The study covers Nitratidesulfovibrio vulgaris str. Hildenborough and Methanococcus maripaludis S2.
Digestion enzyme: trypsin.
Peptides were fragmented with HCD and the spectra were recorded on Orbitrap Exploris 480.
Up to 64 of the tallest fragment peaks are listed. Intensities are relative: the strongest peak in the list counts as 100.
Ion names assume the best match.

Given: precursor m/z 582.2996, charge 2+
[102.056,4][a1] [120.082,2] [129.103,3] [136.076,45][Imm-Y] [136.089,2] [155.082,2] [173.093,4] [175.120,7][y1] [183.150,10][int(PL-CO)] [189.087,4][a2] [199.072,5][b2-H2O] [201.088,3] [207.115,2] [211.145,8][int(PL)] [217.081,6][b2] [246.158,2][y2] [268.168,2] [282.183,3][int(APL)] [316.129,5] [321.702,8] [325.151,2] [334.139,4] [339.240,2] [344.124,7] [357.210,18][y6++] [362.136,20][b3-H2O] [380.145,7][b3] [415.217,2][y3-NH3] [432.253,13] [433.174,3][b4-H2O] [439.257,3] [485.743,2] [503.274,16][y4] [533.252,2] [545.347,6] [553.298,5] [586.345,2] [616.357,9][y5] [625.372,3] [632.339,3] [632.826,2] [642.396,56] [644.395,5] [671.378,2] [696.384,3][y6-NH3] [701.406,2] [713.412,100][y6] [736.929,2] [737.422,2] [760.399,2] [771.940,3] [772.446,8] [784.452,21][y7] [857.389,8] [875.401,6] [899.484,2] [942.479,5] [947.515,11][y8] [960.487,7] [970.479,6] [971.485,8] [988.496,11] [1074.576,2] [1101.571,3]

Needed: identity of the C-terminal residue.
Arginine, i.e. R.

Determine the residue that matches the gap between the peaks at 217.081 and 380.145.
Observed 163.064, residue mass 163.063, matched to tyrosine (Y).

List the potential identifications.
ESYAPLAWAR
Chance of being right: 99%
Close rivals: none
Probable second peptide in the scan: EAAAFRDNLIPLGVTR/3 at m/z 581.66, with b2 201.088, y5 545.347, y6 642.396, b8 875.401, b9 988.496, b10 1101.571